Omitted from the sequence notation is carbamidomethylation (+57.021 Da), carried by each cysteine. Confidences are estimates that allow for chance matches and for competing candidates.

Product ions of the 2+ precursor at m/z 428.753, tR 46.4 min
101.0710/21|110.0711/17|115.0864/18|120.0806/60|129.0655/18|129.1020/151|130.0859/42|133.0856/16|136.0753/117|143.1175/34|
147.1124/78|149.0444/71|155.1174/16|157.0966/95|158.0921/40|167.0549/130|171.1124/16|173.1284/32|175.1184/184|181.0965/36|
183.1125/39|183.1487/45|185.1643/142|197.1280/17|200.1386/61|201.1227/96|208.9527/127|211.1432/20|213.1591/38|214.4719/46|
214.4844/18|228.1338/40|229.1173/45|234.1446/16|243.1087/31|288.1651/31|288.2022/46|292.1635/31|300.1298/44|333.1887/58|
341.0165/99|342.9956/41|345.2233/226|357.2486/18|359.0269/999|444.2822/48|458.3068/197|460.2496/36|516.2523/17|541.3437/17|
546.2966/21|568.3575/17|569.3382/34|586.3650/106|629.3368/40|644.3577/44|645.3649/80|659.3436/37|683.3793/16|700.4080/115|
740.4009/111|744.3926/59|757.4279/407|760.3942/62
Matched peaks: immonium Q (101.0710), a2 (129.1020), b2 (157.0966), y1-17 (158.0921), y1 (175.1184), y2 (288.2022), int. GNQ (300.1298), y3 (345.2233), y4 (458.3068), y5-17 (569.3382), y5 (586.3650), y6-17 (683.3793), y6 (700.4080), y7-17 (740.4009), y7 (757.4279)
Sequences that fit:
#1 VGNQLGLR	99%
Formula: C36H65N13O11; Intensity explained: 36%; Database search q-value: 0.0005; Observed mass: 855.491 Da; Residues whose order the peaks leave open: none

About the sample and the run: The proteins were cleaved with trypsin. Note that the instrument was Q Exactive HF.